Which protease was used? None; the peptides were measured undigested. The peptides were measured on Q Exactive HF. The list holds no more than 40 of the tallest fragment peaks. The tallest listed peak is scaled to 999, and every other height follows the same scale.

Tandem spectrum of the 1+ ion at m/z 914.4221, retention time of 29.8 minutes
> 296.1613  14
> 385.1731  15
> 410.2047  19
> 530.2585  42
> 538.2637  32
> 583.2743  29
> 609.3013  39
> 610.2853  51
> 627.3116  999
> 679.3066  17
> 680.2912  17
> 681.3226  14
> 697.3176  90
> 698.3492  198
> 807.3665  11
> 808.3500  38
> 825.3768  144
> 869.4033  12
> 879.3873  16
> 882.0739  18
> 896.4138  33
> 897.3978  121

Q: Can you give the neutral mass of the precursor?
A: 913.415 Da, calculated as (m/z − 1.00728) × 1.

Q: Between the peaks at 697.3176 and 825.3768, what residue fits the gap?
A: The gap equals 128.0592 and corresponds to glutamine (Q), which has a residue mass of 128.0586.

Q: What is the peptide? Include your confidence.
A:
1. SEAPPTNQA - high, 99%

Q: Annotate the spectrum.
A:
internal-PPT 296.1613
b(4)+ 385.1731
internal-PPTN 410.2047
y(5)+ 530.2585
internal-PPTNQ 538.2637
b(6)+ 583.2743
y(6)-H2O+ 609.3013
y(6)-NH3+ 610.2853
y(6)+ 627.3116
b(7)-H2O+ 679.3066
b(7)-NH3+ 680.2912
y(7)-NH3+ 681.3226
b(7)+ 697.3176
y(7)+ 698.3492
b(8)-H2O+ 807.3665
b(8)-NH3+ 808.3500
b(8)+ 825.3768
precursor-H2O+ 896.4138
precursor-NH3+ 897.3978

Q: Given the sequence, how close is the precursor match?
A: The error is +0.8 ppm, given a calculated m/z of 914.4214.

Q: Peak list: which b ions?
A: b4, b6, b7 and b8.